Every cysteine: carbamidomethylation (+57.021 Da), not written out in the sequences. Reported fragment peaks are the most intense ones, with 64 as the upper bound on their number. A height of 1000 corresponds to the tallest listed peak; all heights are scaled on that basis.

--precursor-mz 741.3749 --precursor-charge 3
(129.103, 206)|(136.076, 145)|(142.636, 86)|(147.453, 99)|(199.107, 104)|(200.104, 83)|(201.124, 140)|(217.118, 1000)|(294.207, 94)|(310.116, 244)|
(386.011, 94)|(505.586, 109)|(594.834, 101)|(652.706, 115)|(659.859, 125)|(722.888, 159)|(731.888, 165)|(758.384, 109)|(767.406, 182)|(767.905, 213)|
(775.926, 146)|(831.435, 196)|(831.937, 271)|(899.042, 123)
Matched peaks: 217.118 is y(2); 310.116 is b(3); 659.859 is b(12)²⁺; 731.888 is b(14)²⁺; 767.406 is b(15)²⁺; 831.435 is b(16)²⁺; 199.107 is y(2)-H2O; 722.888 is b(14)-H2O²⁺; 200.104 is internal-AQ; 767.905 is b(15)²⁺ isotope; 831.937 is b(16)²⁺ isotope
Putative IDs:
- DGHVEVARLLLDSGAQVNMPT | 90%
PTMs: none
Matched intensity: 64%
Backbone bonds with an ion: 6 of 20
Taxon: Trichoplusia ni

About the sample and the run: The sample comes from Trichoplusia ni. Recorded for this sample: strain: High Five cells; material: purified recombinant human UBR4/KCMF1/CALM1 complex with copurified insect proteins; extract: HisTrap affinity and size-exclusion purification. Cleaved with Asp-N. The mass spectrometer used was Orbitrap Exploris 480, with HCD as the fragmentation method.